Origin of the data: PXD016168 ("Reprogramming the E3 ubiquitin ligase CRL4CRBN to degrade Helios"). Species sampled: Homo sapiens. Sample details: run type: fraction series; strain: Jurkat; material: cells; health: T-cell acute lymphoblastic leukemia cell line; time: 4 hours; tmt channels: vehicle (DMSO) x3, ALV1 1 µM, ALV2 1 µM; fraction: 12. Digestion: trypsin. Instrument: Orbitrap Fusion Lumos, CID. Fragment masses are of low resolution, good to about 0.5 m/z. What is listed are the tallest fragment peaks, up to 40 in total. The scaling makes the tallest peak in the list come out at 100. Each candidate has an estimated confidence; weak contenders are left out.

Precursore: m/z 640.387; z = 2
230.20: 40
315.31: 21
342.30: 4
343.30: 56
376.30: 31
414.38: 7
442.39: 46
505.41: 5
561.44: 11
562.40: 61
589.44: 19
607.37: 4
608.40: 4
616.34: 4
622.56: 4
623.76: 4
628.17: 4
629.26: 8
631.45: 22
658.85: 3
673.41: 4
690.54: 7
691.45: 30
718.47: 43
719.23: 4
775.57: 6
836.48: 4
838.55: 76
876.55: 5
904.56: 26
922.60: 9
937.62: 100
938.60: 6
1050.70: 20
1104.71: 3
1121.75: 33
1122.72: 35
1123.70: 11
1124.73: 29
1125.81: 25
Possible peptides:
  (+229.16)-LVFGEEK(+229.16) (highly likely)
Molecular formula: C54[13C]8H100N10[15N]2O16
Monoisotopic mass: 1278.7589 Da
Explained intensity: 57%
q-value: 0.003
Taxon: Homo sapiens
Residues whose order the peaks leave open: G4-E5
Interpreted peaks: 315.31 (a1), 343.30 (b1), 376.30 (y1), 414.38 (a2), 442.39 (b2), 505.41 (y2), 561.44 (a3), 589.44 (b3), 616.34 (y3-H2O), 631.45 (precursor-H2O++), 673.41 (y4-H2O), 691.45 (y4), 775.57 (b5), 838.55 (y5), 876.55 (a6), 904.56 (b6), 937.62 (y6), 938.60 (y6 iso1)